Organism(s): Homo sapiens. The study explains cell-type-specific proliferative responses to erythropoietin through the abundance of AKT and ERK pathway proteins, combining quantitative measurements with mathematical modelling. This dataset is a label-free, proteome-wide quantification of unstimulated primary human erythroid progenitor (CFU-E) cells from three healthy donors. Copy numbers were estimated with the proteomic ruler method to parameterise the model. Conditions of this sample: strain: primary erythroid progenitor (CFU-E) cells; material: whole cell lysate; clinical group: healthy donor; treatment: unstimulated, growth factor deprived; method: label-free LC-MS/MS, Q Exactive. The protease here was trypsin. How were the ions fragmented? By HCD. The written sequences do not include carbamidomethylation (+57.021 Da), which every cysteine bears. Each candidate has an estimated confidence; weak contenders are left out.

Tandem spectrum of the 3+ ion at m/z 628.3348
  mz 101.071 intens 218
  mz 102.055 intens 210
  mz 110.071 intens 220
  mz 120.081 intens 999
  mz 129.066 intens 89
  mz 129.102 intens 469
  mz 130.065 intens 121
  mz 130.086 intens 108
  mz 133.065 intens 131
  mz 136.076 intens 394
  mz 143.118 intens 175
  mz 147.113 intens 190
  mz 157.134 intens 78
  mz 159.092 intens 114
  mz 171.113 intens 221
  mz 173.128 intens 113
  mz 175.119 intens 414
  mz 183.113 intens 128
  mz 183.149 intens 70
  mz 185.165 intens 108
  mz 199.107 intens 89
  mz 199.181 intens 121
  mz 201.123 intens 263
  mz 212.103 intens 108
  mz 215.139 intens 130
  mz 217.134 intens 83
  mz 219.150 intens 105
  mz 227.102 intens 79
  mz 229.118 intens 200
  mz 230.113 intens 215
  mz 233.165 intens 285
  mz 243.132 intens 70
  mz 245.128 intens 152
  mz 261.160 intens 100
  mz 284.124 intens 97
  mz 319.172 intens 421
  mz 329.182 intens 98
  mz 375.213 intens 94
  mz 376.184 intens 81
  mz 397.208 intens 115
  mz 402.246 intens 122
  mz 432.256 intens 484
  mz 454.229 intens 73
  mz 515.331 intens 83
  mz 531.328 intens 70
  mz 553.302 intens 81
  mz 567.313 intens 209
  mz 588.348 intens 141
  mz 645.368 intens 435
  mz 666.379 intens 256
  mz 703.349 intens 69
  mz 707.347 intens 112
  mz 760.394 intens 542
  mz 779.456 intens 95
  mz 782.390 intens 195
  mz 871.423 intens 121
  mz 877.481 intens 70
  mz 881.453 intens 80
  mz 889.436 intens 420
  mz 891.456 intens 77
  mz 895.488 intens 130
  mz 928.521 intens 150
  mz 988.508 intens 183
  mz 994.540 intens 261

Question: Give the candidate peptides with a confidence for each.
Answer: IGPEGLVTQVEN(+0.98)GGVLGSR
Estimated probability: 99%

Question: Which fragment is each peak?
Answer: 101.071 = imm Q | 102.055 = imm E | 143.118 = a2 | 171.113 = b2 | 173.128 = int. VT-CO | 175.119 = y1 | 183.113 = int. VT-H2O | 199.107 = int. PE-CO | 201.123 = int. VT | 212.103 = int. TQ-H2O | 227.102 = int. PE | 229.118 = int. VE | 230.113 = int. TQ | 284.124 = int. GPE | 319.172 = y3 | 329.182 = int. VTQ | 397.208 = b4 | 432.256 = y4 | 454.229 = b5 | 531.328 = y5 | 567.313 = b6 | 588.348 = y6 | 645.368 = y7 | 666.379 = b7 | 760.394 = y8 | 871.423 = y9-H2O | 877.481 = b9-H2O | 889.436 = y9 | 895.488 = b9 | 988.508 = y10

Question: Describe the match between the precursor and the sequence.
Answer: The m/z should be 628.3338 in theory, so the error is +1.6 ppm.

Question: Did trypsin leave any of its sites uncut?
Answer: It has none.

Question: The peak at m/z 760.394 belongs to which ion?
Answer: Ion y8 is the peak at m/z 760.394: the last 8 residues (NGGVLGSR), charge 1+.